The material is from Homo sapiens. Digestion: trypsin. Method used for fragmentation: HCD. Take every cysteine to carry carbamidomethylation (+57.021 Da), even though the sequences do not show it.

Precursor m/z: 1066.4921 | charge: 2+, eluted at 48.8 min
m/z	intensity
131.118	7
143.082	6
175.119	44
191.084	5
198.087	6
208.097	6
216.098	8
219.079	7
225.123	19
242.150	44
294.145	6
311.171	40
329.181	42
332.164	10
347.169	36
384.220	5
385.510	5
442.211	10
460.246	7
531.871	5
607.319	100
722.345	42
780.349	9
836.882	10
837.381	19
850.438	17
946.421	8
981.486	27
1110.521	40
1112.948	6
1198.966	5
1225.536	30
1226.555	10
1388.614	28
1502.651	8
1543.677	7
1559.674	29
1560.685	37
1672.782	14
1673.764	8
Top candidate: IQSMLGNYDEMKDFIGDR
ID confidence: 99%
Modified residues: none; Theoretical neutral mass: 2130.9714 Da; Intensity explained: 89%; Species: Homo sapiens; Precursor neutral mass: 2130.970 Da
Ion assignments: 607.319: y5, 242.150: b2, 175.119: y1, 329.181: b3, 722.345: y6, 1110.521: y9, 311.171: b3-H2O, 1560.685: y13 M+1, 347.169: y3, 1225.536: y10, 1559.674: y13, 1388.614: y11, 981.486: y8, 837.381: b14(2+) M+1, 225.123: b2-NH3, 850.438: y7, 1672.782: y14, 442.211: b4-H2O, 332.164: int. SML, 836.882: b14(2+), 780.349: y13(2+), 1502.651: y12, 216.098: int. QS, 219.079: int. SM, 460.246: y4, 198.087: int. QS-H2O, 191.084: int. SM-CO